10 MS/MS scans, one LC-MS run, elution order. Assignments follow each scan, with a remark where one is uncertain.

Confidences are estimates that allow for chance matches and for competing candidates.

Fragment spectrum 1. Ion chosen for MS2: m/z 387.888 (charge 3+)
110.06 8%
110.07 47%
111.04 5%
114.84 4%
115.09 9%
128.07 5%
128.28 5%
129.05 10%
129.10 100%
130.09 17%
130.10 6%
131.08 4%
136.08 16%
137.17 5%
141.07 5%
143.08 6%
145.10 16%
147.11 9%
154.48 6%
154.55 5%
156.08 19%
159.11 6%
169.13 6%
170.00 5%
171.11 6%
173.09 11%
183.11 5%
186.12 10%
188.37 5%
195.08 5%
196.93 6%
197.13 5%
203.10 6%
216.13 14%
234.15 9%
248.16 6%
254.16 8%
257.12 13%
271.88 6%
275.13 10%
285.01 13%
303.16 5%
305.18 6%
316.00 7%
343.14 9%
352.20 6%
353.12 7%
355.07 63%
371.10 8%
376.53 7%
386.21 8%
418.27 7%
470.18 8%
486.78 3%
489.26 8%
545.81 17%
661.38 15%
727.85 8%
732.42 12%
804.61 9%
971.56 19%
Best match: ATEKAKDLASK (0.99)
Matched intensity: 36%; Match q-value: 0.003; Stretches of unproven order: E3-K4, K6-D7
Fragment annotation:
mz,ion
129.10,y1-H2O
130.09,y1-NH3
145.10,a2
147.11,y1
173.09,b2
216.13,y2-H2O
234.15,y2
305.18,y3
418.27,y4
545.81,y10^2+
661.38,y6
732.42,y7
971.56,y9-H2O

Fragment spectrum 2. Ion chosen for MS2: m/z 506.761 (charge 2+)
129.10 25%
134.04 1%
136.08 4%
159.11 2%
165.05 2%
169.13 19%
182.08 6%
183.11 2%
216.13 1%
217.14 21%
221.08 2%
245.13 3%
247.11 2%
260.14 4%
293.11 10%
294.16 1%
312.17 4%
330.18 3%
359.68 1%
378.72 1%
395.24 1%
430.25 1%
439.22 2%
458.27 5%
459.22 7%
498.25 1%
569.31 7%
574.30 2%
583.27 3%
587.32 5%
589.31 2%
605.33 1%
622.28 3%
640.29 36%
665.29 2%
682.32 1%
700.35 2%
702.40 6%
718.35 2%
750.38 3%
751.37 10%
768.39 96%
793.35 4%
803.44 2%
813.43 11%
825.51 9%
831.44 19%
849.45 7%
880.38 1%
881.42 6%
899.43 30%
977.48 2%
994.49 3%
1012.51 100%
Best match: LMKGGSKEY (0.60) or IMKGGSKEY (0.40)
Fragment annotation for the leading candidate:
mz,ion
136.08,imm. Y
182.08,y1
216.13,int. SK
217.14,a2
245.13,b2
260.14,int. MK
293.11,y2-H2O
330.18,int. KGGS
430.25,b4
439.22,y3
498.25,precursor-NH3^2+
574.30,b6
583.27,y5
622.28,y6-H2O
640.29,y6
702.40,b7
750.38,y7-H2O
768.39,y7
803.44,a8
813.43,b8-H2O
831.44,b8
881.42,y8-H2O
899.43,y8
1012.51,precursor

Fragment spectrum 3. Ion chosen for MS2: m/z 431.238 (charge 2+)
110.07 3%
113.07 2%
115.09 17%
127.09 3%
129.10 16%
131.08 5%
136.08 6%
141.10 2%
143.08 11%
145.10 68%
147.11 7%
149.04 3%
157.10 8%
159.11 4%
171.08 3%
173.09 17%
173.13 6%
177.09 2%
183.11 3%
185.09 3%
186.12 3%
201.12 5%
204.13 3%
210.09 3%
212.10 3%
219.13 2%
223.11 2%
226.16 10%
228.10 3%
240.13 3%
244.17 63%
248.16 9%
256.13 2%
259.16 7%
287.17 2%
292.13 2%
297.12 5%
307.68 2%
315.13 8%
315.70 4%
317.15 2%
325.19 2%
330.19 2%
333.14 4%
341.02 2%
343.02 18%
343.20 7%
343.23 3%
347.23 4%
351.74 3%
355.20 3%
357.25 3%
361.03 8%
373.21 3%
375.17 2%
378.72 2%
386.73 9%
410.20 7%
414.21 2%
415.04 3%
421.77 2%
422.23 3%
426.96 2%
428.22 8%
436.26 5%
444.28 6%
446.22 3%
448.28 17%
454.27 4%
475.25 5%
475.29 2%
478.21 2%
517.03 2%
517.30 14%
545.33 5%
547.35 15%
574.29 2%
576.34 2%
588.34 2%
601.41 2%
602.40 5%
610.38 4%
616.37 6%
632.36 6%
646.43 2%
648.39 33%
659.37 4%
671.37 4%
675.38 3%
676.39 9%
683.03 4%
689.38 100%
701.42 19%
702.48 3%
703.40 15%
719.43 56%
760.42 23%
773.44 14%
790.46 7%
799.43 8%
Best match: TAGSTSIPK (0.99)
Matched intensity: 40%; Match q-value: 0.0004; Stretches of unproven order: none
Fragment annotation:
mz,ion
129.10,y1-H2O
145.10,a2
147.11,y1
173.09,b2
212.10,b3-H2O
226.16,y2-H2O
244.17,y2
307.68,y6-H2O^2+
317.15,b4
333.14,int. GSTS
357.25,y3
422.23,precursor-H2O^2+
444.28,y4
545.33,y5
632.36,y6
671.37,y7-H2O
689.38,y7
760.42,y8

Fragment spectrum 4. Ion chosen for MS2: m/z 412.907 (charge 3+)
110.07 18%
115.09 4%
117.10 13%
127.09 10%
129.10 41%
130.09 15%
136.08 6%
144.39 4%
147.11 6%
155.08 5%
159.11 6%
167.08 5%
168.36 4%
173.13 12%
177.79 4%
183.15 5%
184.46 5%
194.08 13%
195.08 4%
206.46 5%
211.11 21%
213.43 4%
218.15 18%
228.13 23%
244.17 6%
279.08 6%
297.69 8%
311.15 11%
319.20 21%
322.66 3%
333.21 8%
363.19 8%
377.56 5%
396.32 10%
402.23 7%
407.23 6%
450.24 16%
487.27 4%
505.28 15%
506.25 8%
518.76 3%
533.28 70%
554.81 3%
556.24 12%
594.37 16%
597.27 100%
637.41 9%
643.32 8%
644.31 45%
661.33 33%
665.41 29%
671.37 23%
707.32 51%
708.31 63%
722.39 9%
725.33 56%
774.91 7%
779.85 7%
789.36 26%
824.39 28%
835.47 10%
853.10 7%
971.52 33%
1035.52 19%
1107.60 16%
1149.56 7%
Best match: KVSSINSRFAK (0.90)
Matched intensity: 12%; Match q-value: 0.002; Stretches of unproven order: N6-F9
Fragment annotation:
mz,ion
129.10,y1-H2O
130.09,y1-NH3
147.11,y1
218.15,y2
402.23,b4
407.23,precursor-NH3^3+
505.28,y9^2+
554.81,y10^2+
722.39,y6
835.47,y7

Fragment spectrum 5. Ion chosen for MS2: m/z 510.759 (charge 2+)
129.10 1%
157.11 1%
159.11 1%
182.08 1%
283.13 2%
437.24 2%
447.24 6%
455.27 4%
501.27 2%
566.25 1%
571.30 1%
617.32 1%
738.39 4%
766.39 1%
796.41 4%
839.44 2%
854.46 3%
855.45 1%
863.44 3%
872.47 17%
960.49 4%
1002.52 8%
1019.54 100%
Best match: RAVQPGETY (0.90)
Matched intensity: 8%; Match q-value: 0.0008; Stretches of unproven order: R1-Q4, P5-E7
Fragment annotation:
mz,ion
182.08,y1
283.13,y2
455.27,b4
566.25,y5
738.39,b7
839.44,b8

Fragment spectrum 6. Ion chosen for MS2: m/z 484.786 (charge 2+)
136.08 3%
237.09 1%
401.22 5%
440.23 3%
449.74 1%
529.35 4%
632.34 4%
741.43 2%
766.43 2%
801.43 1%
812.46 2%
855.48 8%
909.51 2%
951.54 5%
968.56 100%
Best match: RAPDVARAL (0.90)
Matched intensity: 78%; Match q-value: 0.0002; Stretches of unproven order: P3-D4, V5-R7, A8-L9
Fragment annotation:
mz,ion
440.23,b4
529.35,y5
741.43,y7
766.43,b7
812.46,y8
968.56,precursor

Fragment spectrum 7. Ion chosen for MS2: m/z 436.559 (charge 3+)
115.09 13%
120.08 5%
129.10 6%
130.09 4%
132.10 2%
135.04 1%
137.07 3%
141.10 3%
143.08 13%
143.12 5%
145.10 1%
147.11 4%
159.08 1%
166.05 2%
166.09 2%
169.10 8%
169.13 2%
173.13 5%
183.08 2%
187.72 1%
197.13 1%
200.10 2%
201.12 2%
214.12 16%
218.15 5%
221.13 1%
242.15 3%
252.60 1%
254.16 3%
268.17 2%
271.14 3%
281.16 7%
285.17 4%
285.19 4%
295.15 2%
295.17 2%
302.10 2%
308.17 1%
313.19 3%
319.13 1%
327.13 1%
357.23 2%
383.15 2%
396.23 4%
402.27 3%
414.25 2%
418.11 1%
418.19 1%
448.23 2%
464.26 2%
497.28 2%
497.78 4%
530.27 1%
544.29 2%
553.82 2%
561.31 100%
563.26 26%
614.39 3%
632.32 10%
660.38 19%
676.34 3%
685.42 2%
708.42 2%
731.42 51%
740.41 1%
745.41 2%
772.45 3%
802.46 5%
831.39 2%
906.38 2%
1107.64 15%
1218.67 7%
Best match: RQYDIDDAIAK (0.99)
Matched intensity: 16%; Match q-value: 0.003; Stretches of unproven order: R1-Q2, A8-I9
Fragment annotation:
mz,ion
129.10,y1-H2O
130.09,y1-NH3
147.11,y1
201.12,y2-NH3
218.15,y2
285.17,b2
402.27,y4
448.23,b3
563.26,b4
632.32,y6
676.34,b5
745.41,y7
Likely interfering peptide: AAAVPRAAF, charge 2, m/z 437.25; its peaks: b2 143.08, y1 166.09, b3 214.12, b4 313.19, y4 464.26, y5 561.31, y6 660.38, b8 708.42, y7 731.42, y8 802.46

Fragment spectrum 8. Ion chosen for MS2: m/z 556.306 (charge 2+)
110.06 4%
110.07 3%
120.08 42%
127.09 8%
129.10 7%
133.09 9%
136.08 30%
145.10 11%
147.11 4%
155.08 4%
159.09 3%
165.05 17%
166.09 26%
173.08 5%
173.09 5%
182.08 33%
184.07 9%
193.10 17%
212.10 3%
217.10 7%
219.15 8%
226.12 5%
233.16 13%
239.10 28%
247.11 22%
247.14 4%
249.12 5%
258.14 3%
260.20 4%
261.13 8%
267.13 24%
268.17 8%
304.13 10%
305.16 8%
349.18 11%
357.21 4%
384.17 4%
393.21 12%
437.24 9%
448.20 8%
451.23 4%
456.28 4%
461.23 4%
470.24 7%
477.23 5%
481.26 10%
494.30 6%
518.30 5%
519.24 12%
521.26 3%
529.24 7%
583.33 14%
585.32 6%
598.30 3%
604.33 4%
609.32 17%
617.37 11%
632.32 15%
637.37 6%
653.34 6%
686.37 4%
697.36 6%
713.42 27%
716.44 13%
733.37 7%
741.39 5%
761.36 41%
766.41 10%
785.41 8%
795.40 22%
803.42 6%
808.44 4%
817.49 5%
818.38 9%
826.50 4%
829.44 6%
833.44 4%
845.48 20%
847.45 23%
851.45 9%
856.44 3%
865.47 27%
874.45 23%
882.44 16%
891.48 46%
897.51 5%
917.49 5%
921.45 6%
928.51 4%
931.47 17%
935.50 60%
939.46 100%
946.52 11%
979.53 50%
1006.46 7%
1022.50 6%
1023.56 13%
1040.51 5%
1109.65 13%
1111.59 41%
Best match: FLKEVVETF (0.90)
Matched intensity: 15%; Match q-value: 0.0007; Stretches of unproven order: F1-L2, K3-E4
Fragment annotation:
mz,ion
120.08,imm. F
166.09,y1
233.16,a2
249.12,y2-H2O
267.13,y2
477.23,y4-H2O
518.30,b4
617.37,b5
716.44,b6
817.49,a7
833.44,y7-H2O
845.48,b7
851.45,y7
928.51,b8-H2O
946.52,b8
Likely interfering peptide: ATGSWDSFLK, charge 2, m/z 556.27; its peaks: y1 147.11, b2 173.09, y2 260.20, y4 494.30, y5 609.32, y6 795.40, y7 882.44, y8 939.46, y9 1040.51

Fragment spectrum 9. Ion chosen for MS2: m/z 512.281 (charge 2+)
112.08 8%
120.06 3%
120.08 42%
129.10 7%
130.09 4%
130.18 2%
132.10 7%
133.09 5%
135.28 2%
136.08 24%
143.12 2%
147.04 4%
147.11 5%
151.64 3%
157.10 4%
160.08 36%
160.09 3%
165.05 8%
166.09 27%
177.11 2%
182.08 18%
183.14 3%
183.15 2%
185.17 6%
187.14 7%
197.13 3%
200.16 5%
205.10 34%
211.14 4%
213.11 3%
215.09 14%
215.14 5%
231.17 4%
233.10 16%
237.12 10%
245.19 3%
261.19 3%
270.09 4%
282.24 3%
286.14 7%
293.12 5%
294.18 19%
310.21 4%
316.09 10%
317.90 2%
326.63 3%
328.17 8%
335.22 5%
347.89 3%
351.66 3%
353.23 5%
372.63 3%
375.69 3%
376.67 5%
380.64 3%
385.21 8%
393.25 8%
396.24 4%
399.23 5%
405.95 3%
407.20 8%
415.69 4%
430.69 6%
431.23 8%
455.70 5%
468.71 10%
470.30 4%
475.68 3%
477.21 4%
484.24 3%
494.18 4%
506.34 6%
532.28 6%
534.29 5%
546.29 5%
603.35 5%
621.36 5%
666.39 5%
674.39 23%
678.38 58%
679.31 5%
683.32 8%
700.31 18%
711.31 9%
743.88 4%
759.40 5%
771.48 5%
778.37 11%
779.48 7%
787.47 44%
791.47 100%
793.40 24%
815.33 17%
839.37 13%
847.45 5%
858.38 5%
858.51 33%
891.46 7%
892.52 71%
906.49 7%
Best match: MTLGDIVFK (0.99)
Matched intensity: 41%; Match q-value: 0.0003; Stretches of unproven order: none
Fragment annotation:
mz,ion
120.08,imm. F
129.10,y1-H2O
130.09,y1-NH3
147.11,y1
205.10,a2
215.09,b2-H2O
233.10,b2
286.14,int. LGD
294.18,y2
328.17,b3-H2O
385.21,int. GDIV
393.25,y3
396.24,y7^2+
399.23,int. LGDI
506.34,y4
603.35,y5-H2O
621.36,y5
678.38,y6
791.47,y7
892.52,y8

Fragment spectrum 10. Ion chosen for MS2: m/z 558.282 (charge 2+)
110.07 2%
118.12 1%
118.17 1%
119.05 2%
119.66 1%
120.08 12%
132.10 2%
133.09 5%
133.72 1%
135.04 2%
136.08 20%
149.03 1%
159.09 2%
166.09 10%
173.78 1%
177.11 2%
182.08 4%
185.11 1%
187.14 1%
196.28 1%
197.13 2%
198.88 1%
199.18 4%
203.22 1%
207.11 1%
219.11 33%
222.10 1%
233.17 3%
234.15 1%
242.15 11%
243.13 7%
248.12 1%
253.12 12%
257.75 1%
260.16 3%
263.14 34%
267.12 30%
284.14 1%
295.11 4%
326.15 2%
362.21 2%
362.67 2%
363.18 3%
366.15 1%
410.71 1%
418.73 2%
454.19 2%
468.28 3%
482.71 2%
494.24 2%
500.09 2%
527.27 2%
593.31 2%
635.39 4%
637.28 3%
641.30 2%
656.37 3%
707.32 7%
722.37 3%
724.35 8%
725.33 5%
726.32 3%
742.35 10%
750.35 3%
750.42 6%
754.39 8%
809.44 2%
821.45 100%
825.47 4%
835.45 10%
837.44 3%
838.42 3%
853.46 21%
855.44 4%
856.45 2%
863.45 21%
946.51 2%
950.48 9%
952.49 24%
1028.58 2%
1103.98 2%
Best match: YMADRLLSF (0.99)
Matched intensity: 50%; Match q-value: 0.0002; Stretches of unproven order: none
Fragment annotation:
mz,ion
120.08,imm. F
136.08,imm. Y
166.09,y1
253.12,y2
267.12,a2
295.11,b2
366.15,b3
635.39,y5
637.28,b5
750.42,y6
821.45,y7
835.45,a7
863.45,b7
950.48,b8
952.49,y8

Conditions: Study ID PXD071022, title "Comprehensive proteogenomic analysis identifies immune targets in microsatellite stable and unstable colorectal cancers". Sample source (organism): Homo sapiens. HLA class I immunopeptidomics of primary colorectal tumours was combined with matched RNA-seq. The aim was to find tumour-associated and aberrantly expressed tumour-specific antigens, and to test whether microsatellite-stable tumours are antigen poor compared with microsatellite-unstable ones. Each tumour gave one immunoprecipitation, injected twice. Experimental condition: material: primary tumor tissue (colon); clinical group: colorectal adenocarcinoma; extract: HLA class I peptides (W6/32 immunoprecipitation). A protease was not used on the sample before the peptides were measured. Data were collected on Orbitrap Ascend.